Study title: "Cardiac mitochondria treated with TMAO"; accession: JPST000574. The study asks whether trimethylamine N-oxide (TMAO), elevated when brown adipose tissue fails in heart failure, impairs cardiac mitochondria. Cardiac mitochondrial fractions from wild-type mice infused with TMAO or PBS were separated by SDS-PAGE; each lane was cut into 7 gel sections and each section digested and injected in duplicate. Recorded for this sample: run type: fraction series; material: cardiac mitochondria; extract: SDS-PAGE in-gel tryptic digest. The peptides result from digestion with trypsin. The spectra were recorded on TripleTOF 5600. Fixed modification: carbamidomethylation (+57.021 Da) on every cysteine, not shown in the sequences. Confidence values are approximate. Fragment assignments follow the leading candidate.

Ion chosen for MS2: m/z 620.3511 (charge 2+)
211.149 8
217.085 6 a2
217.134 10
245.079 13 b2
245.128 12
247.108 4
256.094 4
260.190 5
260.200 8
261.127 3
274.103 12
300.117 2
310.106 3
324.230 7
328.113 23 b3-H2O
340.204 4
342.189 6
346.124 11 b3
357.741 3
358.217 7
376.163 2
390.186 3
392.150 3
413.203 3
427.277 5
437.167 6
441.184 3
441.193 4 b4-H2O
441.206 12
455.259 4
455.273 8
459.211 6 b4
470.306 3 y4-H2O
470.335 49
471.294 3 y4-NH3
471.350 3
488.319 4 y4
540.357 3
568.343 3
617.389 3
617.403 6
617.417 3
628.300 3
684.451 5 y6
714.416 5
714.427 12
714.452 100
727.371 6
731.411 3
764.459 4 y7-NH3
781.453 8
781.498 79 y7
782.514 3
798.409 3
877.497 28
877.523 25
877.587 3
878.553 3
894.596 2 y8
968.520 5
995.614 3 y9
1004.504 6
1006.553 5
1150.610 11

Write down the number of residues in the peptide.
The peptide is 11 residues long.

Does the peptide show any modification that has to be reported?
No reportable modification.

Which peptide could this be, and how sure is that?
* DETIPPVSLLR (99%)

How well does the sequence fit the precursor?
A theoretical m/z of 620.3508 puts the error at +0.5 ppm.

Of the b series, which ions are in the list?
b2, b3 and b4.